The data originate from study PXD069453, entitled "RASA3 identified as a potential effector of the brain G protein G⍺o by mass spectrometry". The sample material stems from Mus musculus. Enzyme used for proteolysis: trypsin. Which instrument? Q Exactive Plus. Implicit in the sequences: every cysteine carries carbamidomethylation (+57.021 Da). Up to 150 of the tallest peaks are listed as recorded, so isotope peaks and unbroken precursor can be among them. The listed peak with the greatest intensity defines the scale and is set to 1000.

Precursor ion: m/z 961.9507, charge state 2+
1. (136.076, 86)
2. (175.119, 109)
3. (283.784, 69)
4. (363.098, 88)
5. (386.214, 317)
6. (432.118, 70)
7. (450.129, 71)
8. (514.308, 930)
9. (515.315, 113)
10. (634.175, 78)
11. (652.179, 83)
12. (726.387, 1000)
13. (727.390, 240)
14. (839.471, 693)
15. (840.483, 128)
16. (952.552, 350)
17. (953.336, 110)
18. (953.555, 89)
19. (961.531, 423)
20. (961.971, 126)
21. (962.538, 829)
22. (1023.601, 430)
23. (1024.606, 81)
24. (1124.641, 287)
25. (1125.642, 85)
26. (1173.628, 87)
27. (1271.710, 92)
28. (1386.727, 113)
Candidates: {"SDSCSDFTAILPDKPNR": "99%"}
Molecular formula: C80H127N23O30S; Calculated monoisotopic mass: 1921.8840 Da; Precursor error: +1.5 ppm; Intensity explained: 76%; Bond coverage: 11 of 16; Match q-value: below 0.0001; Protein: Regulator of G-protein signaling 8 (Rgs8, Q8BXT1); Residues: 24-40; Precursor neutral mass: 1921.887 Da; Residues whose order the peaks leave open: S1-C4, P12-D13, P15-N16
Assignments: y1 at 175.119, y3 at 386.214, y4 at 514.308, y6 at 726.387, y7 at 839.471, y8 at 952.552, y9 at 1023.601, y10 at 1124.641, y11 at 1271.710, y12 at 1386.727, b4 at 450.129, b6 at 652.179, b4-H2O at 432.118, b6-H2O at 634.175, b9-H2O at 953.336, internal DSC at 363.098, y4 iso1 at 515.315, y6 iso1 at 727.390, y8 iso1 at 953.555, y9 iso1 at 1024.606, y10 iso1 at 1125.642